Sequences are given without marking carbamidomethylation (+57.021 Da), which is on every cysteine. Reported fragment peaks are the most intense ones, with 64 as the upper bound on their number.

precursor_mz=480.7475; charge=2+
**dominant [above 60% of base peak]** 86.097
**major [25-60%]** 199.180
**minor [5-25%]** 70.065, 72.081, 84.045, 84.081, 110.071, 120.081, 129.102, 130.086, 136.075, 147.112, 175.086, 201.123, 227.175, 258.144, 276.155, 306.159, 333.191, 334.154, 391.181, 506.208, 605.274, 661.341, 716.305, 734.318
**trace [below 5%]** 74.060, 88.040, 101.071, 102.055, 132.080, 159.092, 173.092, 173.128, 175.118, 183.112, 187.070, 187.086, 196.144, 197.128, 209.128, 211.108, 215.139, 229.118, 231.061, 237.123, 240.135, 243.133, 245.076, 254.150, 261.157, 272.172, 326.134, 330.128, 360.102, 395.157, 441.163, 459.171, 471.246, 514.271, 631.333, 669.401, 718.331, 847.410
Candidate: LIEVDDEK
Reliability: confident
Modifications: none | Precursor mass error: -0.7 ppm | Bond coverage: 7 of 7 | Protein: 40S ribosomal protein S6 (MEDL_10260, A0A8S3QFE6) | Residues: 15-22 | Order taken from the database: none
Interpreted peaks: {"y1": 147.112, "y2": 276.155, "y3": 391.181, "y4": 506.208, "y5": 605.274, "y6": 734.318, "y7": 847.410, "b2": 227.175, "y1-H2O": 129.102, "y1-NH3": 130.086, "y2-H2O": 258.144, "y6-H2O": 716.305, "a2": 199.180, "internal-EV-CO": 201.123, "internal-EV-H2O": 211.108, "internal-IE-CO": 215.139, "internal-EV": 229.118, "internal-DD": 231.061, "internal-IE": 243.133, "internal-DE": 245.076, "internal-VDD": 330.128, "internal-DDE": 360.102, "internal-EVDD": 459.171, "imm V": 72.081, "imm E-H2O": 84.045, "imm K-NH3": 84.081, "imm L/I": 86.097, "imm D": 88.040, "imm E": 102.055}

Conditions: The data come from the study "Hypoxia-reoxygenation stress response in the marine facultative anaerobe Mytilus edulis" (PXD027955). In terms of species, the sample is from Mytilus edulis. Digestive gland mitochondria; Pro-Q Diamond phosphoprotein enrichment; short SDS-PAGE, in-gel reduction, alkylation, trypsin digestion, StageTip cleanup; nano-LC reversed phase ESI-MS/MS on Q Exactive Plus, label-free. The sample: material: digestive gland mitochondria; extract: phosphoprotein enrichment; treatment: hypoxia-reoxygenation (10 min anoxia, 15 min reoxygenation). enzyme=trypsin.